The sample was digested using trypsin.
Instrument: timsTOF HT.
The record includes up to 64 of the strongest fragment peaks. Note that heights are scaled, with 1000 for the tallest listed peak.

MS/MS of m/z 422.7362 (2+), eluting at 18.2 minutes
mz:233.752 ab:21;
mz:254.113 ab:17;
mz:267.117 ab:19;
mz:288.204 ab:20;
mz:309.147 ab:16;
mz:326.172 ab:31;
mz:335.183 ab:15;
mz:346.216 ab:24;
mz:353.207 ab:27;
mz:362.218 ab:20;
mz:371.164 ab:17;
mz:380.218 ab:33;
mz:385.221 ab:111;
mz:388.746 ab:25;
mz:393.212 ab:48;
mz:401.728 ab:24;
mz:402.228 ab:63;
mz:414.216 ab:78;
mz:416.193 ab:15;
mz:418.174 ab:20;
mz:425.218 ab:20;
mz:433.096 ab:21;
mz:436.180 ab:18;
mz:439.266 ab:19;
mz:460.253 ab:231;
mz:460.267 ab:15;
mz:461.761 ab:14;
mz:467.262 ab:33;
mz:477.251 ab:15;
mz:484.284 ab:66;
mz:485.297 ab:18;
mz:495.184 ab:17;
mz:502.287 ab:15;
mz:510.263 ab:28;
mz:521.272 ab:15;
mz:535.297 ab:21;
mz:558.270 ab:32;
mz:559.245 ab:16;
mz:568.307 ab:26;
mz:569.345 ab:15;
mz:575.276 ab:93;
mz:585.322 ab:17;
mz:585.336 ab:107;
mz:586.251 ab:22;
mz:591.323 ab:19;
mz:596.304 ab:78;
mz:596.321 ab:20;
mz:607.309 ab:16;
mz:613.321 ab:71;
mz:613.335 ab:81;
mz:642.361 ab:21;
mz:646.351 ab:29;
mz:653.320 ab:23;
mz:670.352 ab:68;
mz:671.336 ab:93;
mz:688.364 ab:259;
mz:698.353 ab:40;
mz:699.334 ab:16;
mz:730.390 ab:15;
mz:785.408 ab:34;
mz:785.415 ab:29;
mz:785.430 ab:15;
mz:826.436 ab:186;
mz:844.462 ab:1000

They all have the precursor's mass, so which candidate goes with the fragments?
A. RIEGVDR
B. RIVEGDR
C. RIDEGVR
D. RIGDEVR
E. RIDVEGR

E fits best. b and y ions matched to peaks: 3 for A, 3 for B, 5 for C, 3 for D and 7 for E.

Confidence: 0.99
Fragment matches:
b3	385.221
y4	460.253
b4-NH3	467.262
b4	484.284
y5	575.276
a5	585.336
b5-NH3	596.304
b5	613.335
a6	642.361
b6-NH3	653.320
b6	670.352
y6-NH3	671.336
y6	688.364
precursor	844.462